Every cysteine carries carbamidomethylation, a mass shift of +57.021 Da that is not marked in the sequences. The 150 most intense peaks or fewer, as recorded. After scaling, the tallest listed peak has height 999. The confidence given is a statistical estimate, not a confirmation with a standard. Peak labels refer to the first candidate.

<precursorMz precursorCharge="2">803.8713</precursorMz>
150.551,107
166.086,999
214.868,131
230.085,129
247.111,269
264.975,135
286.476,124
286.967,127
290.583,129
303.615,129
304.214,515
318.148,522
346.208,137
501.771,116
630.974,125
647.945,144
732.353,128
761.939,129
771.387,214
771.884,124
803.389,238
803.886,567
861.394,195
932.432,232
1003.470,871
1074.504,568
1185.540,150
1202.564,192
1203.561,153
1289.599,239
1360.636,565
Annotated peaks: 247.111 b2, 318.148 b3, 346.208 y3, 732.353 y7, 861.394 y8, 932.432 y9, 1003.470 y10, 1074.504 y11, 1185.540 y12-NH3, 1202.564 y12, 1203.561 y12 isotope, 1289.599 y13, 1360.636 y14
Sequences that fit:
1. VM(ox)ASQAAAEAAEDQAK [99%]
Monoisotopic mass: 1605.7305 Da | Mass error: -1.5 ppm | Matched intensity: 50% | Backbone bonds with an ion: 9 of 15 | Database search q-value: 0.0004

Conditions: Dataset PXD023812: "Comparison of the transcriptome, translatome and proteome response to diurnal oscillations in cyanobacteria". Sample source (organism): Synechocystis sp. PCC 6803 substr. GT-I. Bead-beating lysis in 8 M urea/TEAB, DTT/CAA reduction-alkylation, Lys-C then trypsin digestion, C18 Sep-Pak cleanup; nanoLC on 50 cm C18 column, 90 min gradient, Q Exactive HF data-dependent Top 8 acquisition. The proteins were cleaved with trypsin. Run on Q Exactive HF, fragmented with HCD.